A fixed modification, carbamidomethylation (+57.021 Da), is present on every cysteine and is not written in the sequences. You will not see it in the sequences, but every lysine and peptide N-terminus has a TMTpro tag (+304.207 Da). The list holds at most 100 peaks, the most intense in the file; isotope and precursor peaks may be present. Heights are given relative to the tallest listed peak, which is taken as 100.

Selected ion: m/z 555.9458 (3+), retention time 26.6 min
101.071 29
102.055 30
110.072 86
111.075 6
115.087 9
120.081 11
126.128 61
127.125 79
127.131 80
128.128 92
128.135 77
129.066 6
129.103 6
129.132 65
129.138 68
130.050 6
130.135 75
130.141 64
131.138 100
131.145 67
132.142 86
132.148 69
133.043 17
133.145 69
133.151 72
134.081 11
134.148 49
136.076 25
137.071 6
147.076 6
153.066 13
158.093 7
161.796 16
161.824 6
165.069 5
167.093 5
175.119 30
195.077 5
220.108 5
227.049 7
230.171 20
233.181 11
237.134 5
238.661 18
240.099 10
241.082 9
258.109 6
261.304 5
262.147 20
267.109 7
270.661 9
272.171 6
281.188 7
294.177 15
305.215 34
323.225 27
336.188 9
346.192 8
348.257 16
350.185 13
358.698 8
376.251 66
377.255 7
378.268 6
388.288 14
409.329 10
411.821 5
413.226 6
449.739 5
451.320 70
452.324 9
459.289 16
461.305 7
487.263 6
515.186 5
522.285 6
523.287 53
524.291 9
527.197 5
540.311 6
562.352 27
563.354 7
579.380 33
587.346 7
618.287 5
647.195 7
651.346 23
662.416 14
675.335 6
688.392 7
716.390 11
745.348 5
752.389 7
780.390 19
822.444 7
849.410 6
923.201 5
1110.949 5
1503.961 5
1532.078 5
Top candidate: AM[+15.9949]QECM[+15.9949]QK (prob. 0.99)
Modified residues: oxidation on M2 and oxidation on M6
Elemental formula: C55[13C]14H118N14[15N]4O22S3
Monoisotopic mass: 1664.8181 Da
Mass error: -1.5 ppm
Cleavages seen: 6 of 7
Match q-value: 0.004
Protein's organism: Homo sapiens
Assignments: 451.320: y1, 579.380: y2, 376.251: b1, 523.287: b2, 651.346: b3, 780.390: b4, 562.352: y2-NH3, 662.416: y3-CH4SO, 822.444: y4-CH4SO, 459.289: b2-CH4SO, 587.346: b3-CH4SO, 716.390: b4-CH4SO, 348.257: a1, 752.389: a4, 101.071: immonium Q, 102.055: immonium E, 133.043: immonium C(cam), 305.215: cleaved tag, 126.128: reporter, 127.125: reporter, 127.131: reporter, 128.128: reporter, 128.135: reporter, 129.132: reporter, 129.138: reporter, 130.135: reporter, 130.141: reporter, 131.138: reporter, 131.145: reporter, 132.142: reporter, 132.148: reporter, 133.145: reporter, 133.151: reporter, 134.148: reporter, 377.255: b1 isotope, 452.324: y1 isotope, 524.291: b2 isotope, 563.354: y2-NH3 isotope

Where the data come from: Species of origin: Homo sapiens. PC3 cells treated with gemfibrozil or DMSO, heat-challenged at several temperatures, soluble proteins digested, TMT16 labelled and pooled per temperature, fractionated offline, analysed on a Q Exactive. Recorded for this sample: strain: PC3; fraction: 8. Protease used: trypsin. Instrument: Q Exactive; fragmentation: HCD.